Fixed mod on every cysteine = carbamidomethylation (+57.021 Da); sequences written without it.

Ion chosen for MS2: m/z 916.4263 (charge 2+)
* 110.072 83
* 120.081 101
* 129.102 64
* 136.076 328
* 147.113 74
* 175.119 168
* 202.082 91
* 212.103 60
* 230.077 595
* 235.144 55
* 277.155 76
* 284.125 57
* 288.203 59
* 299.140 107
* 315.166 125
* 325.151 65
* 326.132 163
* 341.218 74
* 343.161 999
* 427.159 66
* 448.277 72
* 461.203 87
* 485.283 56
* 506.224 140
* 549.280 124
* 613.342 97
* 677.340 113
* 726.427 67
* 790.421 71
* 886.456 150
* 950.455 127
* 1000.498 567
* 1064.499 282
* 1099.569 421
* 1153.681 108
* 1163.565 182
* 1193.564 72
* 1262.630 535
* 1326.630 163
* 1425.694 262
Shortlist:
1. NDLYYVNCIQNM(+15.99)LR	confident
PTMs: oxidation on M12
Molecular formula: C78H122N22O25S2
Monoisotopic mass: 1830.8393 Da
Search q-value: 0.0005
Precursor neutral mass: 1830.838 Da
Stretches of unproven order: N1-D2, N11-M12
Peak annotations: [(136.076, "imm(Y)"), (175.119, "y1+"), (202.082, "a2+"), (230.077, "b2+"), (277.155, "internal LY"), (288.203, "y2+"), (315.166, "a3+"), (325.151, "b3-H2O+"), (326.132, "b3-NH3+"), (343.161, "b3+"), (485.283, "y4-CH4SO+"), (506.224, "b4+"), (549.280, "y4+"), (613.342, "y5-CH4SO+"), (677.340, "y5+"), (726.427, "y6-CH4SO+"), (790.421, "y6+"), (886.456, "y7-CH4SO+"), (950.455, "y7+"), (1000.498, "y8-CH4SO+"), (1064.499, "y8+"), (1099.569, "y9-CH4SO+"), (1163.565, "y9+"), (1262.630, "y10-CH4SO+"), (1326.630, "y10+"), (1425.694, "y11-CH4SO+")]

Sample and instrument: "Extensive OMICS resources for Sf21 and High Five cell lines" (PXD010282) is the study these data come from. Species listed for the study: Spodoptera frugiperda and Trichoplusia ni. Sample details: strain: Sf21; material: cells; extract: tryptic peptides, high pH reversed-phase prefractionated; method: MaxQuant Andromeda peak list, HCD FTMS. enzyme=trypsin. Fragment m/z values are singly charged equivalents where a charge could be assigned, and as recorded otherwise.